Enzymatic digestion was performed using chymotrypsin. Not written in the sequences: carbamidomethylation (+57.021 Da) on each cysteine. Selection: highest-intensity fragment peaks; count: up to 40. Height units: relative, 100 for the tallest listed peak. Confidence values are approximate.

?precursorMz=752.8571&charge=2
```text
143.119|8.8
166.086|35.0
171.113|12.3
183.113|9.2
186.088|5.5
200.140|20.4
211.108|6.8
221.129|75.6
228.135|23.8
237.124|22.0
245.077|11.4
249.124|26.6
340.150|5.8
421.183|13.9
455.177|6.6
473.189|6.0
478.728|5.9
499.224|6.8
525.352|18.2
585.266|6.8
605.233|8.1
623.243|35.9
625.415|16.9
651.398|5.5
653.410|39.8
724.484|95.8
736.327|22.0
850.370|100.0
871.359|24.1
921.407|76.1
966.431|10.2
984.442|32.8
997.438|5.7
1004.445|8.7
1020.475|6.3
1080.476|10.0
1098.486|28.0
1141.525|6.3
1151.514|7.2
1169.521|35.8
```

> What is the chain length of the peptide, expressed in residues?
14 residues long.

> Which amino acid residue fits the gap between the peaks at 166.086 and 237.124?
The spacing comes out at 71.038. That corresponds to alanine (A), residue mass 71.037.

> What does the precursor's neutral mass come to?
First m/z − 1.00728, then × 2: 1503.700 Da.

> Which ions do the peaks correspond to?
166.086 = y1+, 237.124 = y2+, 249.124 = b2+, 871.359 = b8+, 984.442 = b9+, 1098.486 = b10+, 1169.521 = b11+, 585.266 = b11++, 1141.525 = y11-H2O+, 966.431 = b9-H2O+, 1080.476 = b10-H2O+, 1151.514 = b11-H2O+, 221.129 = a2+, 421.183 = PGHE internal, 623.243 = PGHESD internal

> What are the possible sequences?
TFPGHESDINAVAF (99%)

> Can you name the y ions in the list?
y1 and y2.

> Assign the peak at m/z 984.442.
m/z 984.442 is labelled b9+, which refers to the first 9 residues (TFPGHESDI), charge 1+.

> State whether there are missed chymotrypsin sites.
The peptide contains none.

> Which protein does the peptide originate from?
Guanine nucleotide-binding protein subunit beta-1 (gpb-1, P17343), residues 221 to 234.